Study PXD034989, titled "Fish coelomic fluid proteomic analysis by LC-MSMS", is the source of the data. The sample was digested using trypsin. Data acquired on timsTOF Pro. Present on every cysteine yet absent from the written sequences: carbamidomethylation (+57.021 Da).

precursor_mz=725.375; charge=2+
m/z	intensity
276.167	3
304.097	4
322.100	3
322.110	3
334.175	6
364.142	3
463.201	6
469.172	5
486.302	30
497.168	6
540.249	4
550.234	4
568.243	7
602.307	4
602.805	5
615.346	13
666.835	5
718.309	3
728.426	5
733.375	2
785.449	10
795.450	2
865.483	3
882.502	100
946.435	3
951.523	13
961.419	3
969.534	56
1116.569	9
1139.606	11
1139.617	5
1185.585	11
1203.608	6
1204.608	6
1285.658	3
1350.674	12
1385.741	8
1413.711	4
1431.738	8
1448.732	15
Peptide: VFSM[Oxidation]SPGLEPLTR
Posterior probability: 0.99
Mods: oxidation on M4
Molecular formula: C64H104N16O20S
Calculated monoisotopic mass: 1448.7334 Da
Precursor neutral mass: 1448.735 Da
Order taken from the database: P10-L11, T12-R13
Identified fragments:
m/z 276.167: y2
m/z 486.302: y4
m/z 615.346: y5
m/z 728.426: y6
m/z 785.449: y7
m/z 882.502: y8
m/z 969.534: y9
m/z 1116.569: y10
m/z 1203.608: y11
m/z 602.307: y11^2+
m/z 1350.674: y12
m/z 334.175: b3
m/z 568.243: b5
m/z 865.483: y8-NH3
m/z 951.523: y9-H2O
m/z 1139.606: y11-CH4SO
m/z 1185.585: y11-H2O
m/z 666.835: y12-H2O^2+
m/z 463.201: b4-H2O
m/z 550.234: b5-H2O
m/z 946.435: b9-H2O
m/z 540.249: a5
m/z 469.172: int. FSM[Oxidation]S
m/z 602.805: y11^2+ M+1
m/z 1204.608: y11 M+1